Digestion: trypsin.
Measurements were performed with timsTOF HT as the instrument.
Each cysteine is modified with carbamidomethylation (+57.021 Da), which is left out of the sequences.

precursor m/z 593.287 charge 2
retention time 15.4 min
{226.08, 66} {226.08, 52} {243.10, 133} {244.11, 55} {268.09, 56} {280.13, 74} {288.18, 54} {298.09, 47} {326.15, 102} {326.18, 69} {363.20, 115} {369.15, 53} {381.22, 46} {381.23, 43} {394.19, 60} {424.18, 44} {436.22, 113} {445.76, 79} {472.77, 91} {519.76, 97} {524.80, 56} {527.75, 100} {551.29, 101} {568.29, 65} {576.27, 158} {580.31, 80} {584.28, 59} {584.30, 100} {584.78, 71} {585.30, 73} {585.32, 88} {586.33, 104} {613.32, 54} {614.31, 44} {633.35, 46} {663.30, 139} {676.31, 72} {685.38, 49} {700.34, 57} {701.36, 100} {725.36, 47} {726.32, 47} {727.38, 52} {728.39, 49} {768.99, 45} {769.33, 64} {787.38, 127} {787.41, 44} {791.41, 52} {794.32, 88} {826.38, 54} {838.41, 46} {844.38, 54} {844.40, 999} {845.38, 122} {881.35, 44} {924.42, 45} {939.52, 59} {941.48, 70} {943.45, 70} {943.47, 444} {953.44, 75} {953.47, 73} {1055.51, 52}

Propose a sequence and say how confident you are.
1. NQVGSSTMPHK: confident, 99%

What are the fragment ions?
381.23: y3 | 613.32: y5 | 787.38: y7 | 394.19: y7++ | 844.40: y8 | 943.47: y9 | 527.75: y10-NH3++ | 226.08: b2-NH3 | 584.28: precursor-H2O++ | 584.78: precursor-NH3++

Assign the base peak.
The signal at m/z 844.40 corresponds to y8, namely the last 8 residues (GSSTMPHK), charge 1+.

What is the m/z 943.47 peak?
Ion y9 is the peak at m/z 943.47: the last 9 residues (VGSSTMPHK), charge 1+.